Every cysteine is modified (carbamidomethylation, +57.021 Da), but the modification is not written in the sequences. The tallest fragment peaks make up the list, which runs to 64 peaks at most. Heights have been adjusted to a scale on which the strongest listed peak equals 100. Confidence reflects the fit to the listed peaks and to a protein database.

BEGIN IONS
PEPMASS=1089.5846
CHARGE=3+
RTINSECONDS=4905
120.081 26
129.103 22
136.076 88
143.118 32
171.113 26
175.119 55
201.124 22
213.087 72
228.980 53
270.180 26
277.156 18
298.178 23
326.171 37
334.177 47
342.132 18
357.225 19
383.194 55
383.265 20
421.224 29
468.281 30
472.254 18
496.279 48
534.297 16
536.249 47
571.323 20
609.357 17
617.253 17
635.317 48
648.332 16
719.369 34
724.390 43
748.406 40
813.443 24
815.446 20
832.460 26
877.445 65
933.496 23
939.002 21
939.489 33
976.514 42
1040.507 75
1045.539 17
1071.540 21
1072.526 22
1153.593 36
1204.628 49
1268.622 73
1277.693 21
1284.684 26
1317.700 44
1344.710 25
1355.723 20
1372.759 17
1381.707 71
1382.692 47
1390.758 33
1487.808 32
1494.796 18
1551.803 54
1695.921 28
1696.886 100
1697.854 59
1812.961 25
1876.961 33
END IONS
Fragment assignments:
ion	m/z
imm Y	136.08
a2	143.12
b2	171.11
y1	175.12
LS internal	201.12
PD internal	213.09
YL internal	277.16
LPD internal	326.17
b3	334.18
y3-CH4SO	357.23
GLPD internal	383.19
y3	421.22
y4-CH4SO	472.25
PDIGI internal	496.28
b5	534.30
y4	536.25
y5-CH4SO	571.32
PDIGII internal	609.36
y5	635.32
b7	648.33
b8	719.37
y6	748.41
y7-CH4SO	813.44
b9	832.46
y7	877.45
b10	933.50
y16^2	939.00
y8-CH4SO	976.51
y8	1040.51
y9	1153.59
y10-CH4SO	1204.63
y10	1268.62
b14	1277.69
y11-CH4SO	1317.70
b15-H2O	1372.76
y11	1381.71
b15	1390.76
b16	1487.81
y12	1494.80
y13	1551.80
y16	1876.96
Ranking: {"AVYLSGGALTSSLGLPDIGIIDLYELVDM(ox)VR": "very likely, 90%"}
Modified residues: oxidation on M29; Chemical formula: C147H240N34O47S; Theoretical neutral mass: 3265.7156 Da; Cleavages seen: 22 of 30; Precursor neutral mass: 3265.732 Da; Order not fixed by the main ion series: A1-V2, L4-S5, S11-G14, D17-I18, M29-V30

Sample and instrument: The protease here was trypsin. Spectra were recorded on Orbitrap Exploris 480 using HCD fragmentation.